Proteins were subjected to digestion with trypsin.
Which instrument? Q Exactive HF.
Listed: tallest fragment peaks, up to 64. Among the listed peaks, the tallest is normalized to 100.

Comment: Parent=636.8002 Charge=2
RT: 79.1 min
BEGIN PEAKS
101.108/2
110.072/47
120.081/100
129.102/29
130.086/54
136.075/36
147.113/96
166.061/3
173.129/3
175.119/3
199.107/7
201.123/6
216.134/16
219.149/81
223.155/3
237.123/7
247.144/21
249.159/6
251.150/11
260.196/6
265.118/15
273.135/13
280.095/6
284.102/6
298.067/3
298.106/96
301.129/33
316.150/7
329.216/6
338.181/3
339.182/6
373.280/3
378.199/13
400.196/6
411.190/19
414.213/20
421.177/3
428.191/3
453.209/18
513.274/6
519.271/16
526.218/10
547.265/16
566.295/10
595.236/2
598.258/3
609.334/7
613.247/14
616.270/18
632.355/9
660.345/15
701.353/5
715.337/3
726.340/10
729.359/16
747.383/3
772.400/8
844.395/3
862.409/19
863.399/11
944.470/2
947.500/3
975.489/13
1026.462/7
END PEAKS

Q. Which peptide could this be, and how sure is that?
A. {"FVYHLSDLC[+47.9847]K": "very likely"}

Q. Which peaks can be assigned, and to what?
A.
- imm. K, 101.108
- imm. H, 110.072
- imm. F, 120.081
- y1-H2O, 129.102
- y1-NH3, 130.086
- imm. Y, 136.075
- y1, 147.113
- internal LS-CO, 173.129
- internal LS, 201.123
- a2, 219.149
- internal HL-CO, 223.155
- b2, 247.144
- internal HL, 251.150
- internal YH-CO, 273.135
- y2-H2O, 280.095
- y2, 298.106
- internal YH, 301.129
- internal LSD, 316.150
- internal HLS, 338.181
- internal VYH, 400.196
- y3, 411.190
- internal YHL, 414.213
- internal HLSD, 453.209
- a4, 519.271
- y4, 526.218
- b4, 547.265
- y5-H2O, 595.236
- y5, 613.247
- a5, 632.355
- b5, 660.345
- y6, 726.340
- b6, 747.383
- b7-H2O, 844.395
- b7, 862.409
- y7, 863.399
- a8, 947.500
- b8, 975.489
- y8, 1026.462

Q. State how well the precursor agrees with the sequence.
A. Calculation gives m/z 636.8001, hence an error of +0.2 ppm.

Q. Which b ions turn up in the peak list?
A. b2, b4, b5, b6, b7 and b8.

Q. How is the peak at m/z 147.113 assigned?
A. The peak at m/z 147.113 is y1: the last residue (K), charge 1+.